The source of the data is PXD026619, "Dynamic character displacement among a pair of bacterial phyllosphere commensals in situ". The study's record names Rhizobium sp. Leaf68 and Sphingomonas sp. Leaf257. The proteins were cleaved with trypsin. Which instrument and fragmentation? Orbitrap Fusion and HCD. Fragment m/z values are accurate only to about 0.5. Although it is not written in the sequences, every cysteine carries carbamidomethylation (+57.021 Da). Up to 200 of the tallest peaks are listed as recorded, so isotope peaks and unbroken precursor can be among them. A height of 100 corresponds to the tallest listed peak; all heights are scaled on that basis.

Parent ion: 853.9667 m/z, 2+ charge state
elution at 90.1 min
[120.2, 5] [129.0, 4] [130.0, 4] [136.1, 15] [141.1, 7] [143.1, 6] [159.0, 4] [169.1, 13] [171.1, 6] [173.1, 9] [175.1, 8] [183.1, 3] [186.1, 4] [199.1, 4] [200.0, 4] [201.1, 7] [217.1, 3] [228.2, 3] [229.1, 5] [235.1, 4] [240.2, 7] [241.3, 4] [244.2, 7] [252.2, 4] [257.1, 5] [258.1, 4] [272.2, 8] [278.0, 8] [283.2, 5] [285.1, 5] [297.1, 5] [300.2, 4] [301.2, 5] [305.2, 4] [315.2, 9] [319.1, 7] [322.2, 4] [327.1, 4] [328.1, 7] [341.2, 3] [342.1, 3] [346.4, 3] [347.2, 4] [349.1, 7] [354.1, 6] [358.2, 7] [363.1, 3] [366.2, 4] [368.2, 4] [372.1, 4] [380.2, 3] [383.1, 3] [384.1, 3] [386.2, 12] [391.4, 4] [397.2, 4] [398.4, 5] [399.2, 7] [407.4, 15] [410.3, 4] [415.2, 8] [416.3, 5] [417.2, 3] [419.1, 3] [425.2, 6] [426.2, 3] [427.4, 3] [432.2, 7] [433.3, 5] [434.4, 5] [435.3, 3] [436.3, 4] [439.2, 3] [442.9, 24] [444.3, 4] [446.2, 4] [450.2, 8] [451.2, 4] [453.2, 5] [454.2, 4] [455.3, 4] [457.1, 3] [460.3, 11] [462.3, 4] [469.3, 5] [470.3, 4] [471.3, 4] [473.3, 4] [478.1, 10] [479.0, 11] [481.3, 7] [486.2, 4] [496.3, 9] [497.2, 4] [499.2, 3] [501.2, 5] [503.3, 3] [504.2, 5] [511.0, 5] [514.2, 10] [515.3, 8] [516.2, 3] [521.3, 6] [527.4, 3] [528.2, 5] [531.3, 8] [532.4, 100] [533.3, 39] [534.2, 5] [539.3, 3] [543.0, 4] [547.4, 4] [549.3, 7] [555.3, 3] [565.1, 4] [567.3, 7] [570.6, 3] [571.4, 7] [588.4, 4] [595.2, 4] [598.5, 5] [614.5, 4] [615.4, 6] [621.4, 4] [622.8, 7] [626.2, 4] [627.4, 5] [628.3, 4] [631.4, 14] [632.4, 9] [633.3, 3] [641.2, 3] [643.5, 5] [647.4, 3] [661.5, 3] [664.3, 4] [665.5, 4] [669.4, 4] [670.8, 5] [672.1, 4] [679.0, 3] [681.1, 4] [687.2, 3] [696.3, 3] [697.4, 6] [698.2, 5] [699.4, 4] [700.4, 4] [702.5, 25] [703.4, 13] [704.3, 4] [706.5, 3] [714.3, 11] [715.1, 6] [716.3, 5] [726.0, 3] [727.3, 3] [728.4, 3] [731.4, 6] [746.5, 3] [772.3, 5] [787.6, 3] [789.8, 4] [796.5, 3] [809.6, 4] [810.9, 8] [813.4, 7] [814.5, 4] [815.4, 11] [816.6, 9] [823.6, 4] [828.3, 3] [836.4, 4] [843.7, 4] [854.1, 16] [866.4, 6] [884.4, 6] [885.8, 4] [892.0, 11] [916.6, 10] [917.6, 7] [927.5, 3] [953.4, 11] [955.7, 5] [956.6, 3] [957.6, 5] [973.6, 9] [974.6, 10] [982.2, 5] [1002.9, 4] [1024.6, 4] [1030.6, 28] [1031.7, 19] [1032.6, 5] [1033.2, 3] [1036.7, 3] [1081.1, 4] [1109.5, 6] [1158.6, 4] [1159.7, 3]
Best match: SLGGYAQGGTIAVPIFR
Probability correct: 0.99
Lower-ranked matches: nothing close
Molecular formula: C78H123N21O22; Theoretical neutral mass: 1705.9152 Da; Precursor error: +2.2 ppm; Intensity explained: 30%; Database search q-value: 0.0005; Precursor neutral mass: 1705.919 Da
Explained peaks: 136.1 immonium Y, 173.1 a2, 175.1 y1, 201.1 b2, 315.2 b4, 322.2 y2, 450.2 a5, 460.3 b5-18, 478.1 b5, 514.2 y4-18, 521.3 a6, 531.3 b6-18, 532.4 y4, 533.3 y4 M+1, 549.3 b6, 631.4 y5, 702.5 y6, 703.4 y6 M+1, 815.4 y7, 916.6 y8, 917.6 y8 M+1, 973.6 y9, 1030.6 y10, 1031.7 y10 M+1